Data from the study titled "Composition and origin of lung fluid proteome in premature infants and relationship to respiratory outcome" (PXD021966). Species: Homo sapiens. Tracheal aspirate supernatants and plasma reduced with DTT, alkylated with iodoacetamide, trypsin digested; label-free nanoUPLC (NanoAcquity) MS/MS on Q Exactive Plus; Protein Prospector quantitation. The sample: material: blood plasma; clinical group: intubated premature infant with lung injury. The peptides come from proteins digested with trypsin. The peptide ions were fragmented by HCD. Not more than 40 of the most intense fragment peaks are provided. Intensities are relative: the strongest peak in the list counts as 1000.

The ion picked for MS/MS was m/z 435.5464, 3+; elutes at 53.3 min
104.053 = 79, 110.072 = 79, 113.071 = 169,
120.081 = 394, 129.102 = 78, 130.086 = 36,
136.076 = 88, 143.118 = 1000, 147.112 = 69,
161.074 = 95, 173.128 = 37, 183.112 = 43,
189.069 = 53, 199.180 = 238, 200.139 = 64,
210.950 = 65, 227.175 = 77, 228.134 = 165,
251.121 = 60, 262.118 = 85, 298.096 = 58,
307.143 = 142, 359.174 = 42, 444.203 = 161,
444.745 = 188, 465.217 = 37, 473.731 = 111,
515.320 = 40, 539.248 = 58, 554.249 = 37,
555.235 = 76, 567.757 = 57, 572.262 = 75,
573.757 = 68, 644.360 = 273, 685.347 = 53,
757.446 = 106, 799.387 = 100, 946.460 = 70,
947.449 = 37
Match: [Carbamidomethyl]-LGMFNIQHC[Carbamidomethyl]K, 0.85; alternatively none of these, 0.15
Formula: C56H89N17O15S2
Monoisotopic mass: 1303.6165 Da
Error: +0.6 ppm
Species: Homo sapiens
Neutral mass: 1303.617 Da
Matched peaks:
ion	m/z
a1	143.12
imm(F)	120.08
b2	228.13
y3	444.20
y2	307.14
y7++	473.73
y6	799.39
internal-GM-CO	161.07
internal-FN	262.12
imm(H)	110.07
imm(M)	104.05
y1-H2O	129.10
y4-NH3	555.24
y4	572.26
y7	946.46
y1	147.11
a2	200.14
y8++	539.25
internal-HC[Carbamidomethyl]	298.10
y9++	567.76
internal-GM	189.07
y5	685.35
b3	359.17
y7-NH3++	465.22
y4-H2O	554.25
y1-NH3	130.09